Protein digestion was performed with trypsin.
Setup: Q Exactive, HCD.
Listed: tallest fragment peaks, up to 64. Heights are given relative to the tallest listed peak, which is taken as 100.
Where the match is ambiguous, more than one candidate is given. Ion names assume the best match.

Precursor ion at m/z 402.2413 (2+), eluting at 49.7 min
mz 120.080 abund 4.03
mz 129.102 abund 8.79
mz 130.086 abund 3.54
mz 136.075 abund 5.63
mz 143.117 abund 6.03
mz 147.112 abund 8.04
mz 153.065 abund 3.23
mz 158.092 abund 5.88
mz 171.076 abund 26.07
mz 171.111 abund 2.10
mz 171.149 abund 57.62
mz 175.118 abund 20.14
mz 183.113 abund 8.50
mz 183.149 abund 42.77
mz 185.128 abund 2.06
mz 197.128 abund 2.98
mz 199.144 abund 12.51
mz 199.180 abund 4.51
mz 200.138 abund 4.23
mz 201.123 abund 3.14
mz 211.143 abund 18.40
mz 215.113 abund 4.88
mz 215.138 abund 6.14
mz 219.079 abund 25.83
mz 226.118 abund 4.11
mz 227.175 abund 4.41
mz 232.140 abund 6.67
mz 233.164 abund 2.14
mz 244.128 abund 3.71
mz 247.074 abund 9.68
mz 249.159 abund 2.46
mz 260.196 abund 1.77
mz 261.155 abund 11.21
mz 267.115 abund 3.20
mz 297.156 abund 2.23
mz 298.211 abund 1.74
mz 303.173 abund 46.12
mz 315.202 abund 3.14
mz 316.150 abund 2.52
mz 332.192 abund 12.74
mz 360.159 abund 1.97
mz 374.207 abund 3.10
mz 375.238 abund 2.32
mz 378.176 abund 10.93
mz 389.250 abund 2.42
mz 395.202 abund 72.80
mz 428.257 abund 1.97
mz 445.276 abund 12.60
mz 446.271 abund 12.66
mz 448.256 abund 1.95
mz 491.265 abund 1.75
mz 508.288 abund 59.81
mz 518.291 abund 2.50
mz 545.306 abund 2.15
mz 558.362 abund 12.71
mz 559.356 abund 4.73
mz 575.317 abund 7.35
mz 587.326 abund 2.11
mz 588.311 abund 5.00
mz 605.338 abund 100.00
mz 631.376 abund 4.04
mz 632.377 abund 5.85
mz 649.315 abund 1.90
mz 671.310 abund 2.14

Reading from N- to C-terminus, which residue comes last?
R (arginine).

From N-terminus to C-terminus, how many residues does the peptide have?
It has 7 residues.

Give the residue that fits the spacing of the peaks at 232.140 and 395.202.
The gap is 163.062, which matches tyrosine (Y), residue mass 163.063.

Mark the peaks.
y1 = 175.118; y2 = 232.140; y3 = 395.202; y4 = 508.288; y5 = 605.338; y5^2+ = 303.173; b2 = 199.144; y1-17 = 158.092; y2-17 = 215.113; y3-17 = 378.176; y4-17 = 491.265; y5-17 = 588.311; a2 = 171.149; internal PL-28 = 183.149; internal VP = 197.128; internal PL = 211.143; internal PLY = 374.207; immonium Y = 136.075

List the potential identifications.
VVPLYGR
Match probability: 99%
Probable co-eluting peptide: DMLLANK, 2+, precursor 402.72. Ions: y1 = 147.112; b2 = 247.074; y2 = 261.155; y3 = 332.192; b3 = 360.159; y4 = 445.276; y5 = 558.362